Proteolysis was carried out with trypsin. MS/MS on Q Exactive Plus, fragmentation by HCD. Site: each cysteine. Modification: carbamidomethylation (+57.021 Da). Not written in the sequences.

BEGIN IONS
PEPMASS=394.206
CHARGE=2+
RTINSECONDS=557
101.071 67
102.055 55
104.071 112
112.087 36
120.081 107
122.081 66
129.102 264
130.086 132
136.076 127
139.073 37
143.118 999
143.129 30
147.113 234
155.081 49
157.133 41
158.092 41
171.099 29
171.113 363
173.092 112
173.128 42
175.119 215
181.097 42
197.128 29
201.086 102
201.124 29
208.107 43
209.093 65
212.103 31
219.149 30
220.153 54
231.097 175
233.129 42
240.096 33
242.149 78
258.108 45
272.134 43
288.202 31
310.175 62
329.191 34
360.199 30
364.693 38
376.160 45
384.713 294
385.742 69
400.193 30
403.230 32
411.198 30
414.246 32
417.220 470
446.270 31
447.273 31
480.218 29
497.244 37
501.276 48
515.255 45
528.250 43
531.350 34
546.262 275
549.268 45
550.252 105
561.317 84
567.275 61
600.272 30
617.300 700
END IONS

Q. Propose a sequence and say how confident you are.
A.
#1 GIAEGANR | 0.99

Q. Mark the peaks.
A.
175.12  y1
360.20  y3
417.22  y4
546.26  y5
617.30  y6
171.11  b2
242.15  b3
158.09  y1-NH3
272.13  y2-NH3
400.19  y4-NH3
528.25  y5-H2O
600.27  y6-NH3
143.12  a2
173.09  internal AE-CO
201.09  internal AE
240.10  internal AEG-H2O
258.11  internal AEG
102.06  immonium E
112.09  immonium R-NH3